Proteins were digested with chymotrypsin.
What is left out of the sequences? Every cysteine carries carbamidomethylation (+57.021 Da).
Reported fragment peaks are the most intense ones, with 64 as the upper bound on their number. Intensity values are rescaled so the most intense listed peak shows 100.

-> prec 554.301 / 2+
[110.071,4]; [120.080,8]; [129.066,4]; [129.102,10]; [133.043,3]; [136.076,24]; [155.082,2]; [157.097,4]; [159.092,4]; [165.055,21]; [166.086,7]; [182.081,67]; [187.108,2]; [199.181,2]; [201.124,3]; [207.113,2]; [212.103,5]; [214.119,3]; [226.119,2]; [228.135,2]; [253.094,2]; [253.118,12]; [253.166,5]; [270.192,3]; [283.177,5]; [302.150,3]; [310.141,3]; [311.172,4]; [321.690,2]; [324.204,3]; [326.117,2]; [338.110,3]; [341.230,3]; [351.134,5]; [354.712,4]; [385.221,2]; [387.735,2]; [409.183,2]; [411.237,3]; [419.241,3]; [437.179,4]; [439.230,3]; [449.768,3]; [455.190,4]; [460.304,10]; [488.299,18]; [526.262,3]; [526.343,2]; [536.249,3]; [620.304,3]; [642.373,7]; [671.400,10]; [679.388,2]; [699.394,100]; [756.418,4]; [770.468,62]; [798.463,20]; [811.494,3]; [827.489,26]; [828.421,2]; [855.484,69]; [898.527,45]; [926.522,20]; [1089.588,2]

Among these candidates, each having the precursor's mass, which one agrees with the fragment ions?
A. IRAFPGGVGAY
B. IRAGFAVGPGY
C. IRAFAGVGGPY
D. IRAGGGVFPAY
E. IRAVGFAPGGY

(A)
Match counts for b and y ions: 13 for A, 4 for B, 6 for C, 6 for D and 4 for E.

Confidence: 0.99
Peak annotations: 120.080: immonium F | 129.066: internal GA | 129.102: internal GV-CO | 136.076: immonium Y | 155.082: internal PG | 157.097: internal GV | 182.081: y(1) | 212.103: internal PGG | 214.119: internal GGV | 228.135: internal VGA | 253.118: y(2) | 253.166: b(2)-NH3 | 270.192: b(2) | 302.150: internal FPG | 310.141: y(3) | 311.172: internal PGGV | 321.690: b(6)²⁺ | 324.204: b(3)-NH3 | 341.230: b(3) | 419.241: b(9)-H2O²⁺ | 439.230: internal PGGVGA | 460.304: a(4) | 488.299: b(4) | 620.304: y(7) | 642.373: b(6) | 671.400: a(7) | 699.394: b(7) | 770.468: a(8) | 798.463: b(8) | 827.489: a(9) | 855.484: b(9) | 898.527: a(10) | 926.522: b(10)